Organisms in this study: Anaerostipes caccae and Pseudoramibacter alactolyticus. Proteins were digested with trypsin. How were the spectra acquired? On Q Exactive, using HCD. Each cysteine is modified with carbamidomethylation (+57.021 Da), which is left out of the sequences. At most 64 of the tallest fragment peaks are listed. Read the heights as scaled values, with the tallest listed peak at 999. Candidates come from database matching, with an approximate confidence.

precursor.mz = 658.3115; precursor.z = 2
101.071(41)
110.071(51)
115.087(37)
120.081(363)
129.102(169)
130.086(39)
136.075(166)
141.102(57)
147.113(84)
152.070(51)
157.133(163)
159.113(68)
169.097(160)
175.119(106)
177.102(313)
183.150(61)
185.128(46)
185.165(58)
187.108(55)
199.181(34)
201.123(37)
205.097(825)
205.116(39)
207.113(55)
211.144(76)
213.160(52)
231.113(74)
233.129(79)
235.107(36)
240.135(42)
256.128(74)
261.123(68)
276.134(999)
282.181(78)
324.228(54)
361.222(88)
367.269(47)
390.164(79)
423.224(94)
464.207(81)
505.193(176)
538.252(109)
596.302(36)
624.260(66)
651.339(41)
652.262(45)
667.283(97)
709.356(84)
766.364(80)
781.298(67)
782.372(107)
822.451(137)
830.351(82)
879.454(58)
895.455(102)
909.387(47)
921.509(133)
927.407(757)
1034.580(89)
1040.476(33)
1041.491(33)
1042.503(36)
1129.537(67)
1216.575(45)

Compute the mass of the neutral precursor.
That works out to 1314.608 Da: (m/z − 1.00728) × 2.

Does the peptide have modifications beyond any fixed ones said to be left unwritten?
Negative.

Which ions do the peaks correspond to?
147.113: y(1) +K
423.224: y(3) +FE
538.252: y(4) +D
830.351: y(6) +YE
927.407: y(7) +P
464.207: y(7)²⁺
205.097: b(2) +GF
276.134: b(3) +A
1040.476: b(9)
129.102: y(1)-H2O
130.086: y(1)-NH3
909.387: y(7)-H2O
177.102: a(2)
157.133: internal-AI-CO
183.150: internal-IP-CO
185.128: internal-AI
211.144: internal-IP
233.129: internal-PY-CO
261.123: internal-PY
282.181: internal-AIP
390.164: internal-PYE
505.193: internal-PYED
652.262: internal-PYEDF
781.298: internal-PYEDFE
120.081: immonium F
136.075: immonium Y

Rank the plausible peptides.
GFAIPYEDFEK - 0.99

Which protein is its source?
Alanine--tRNA ligase (alaS, E6MG87, Pseudoramibacter alactolyticus), residues 413 to 423.

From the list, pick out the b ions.
b2, b3 and b9.

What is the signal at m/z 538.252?
m/z 538.252 = y(4); the last 4 residues (DFEK), charge 1+.

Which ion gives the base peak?
The signal at m/z 276.134 corresponds to b(3), namely the first 3 residues (GFA), charge 1+.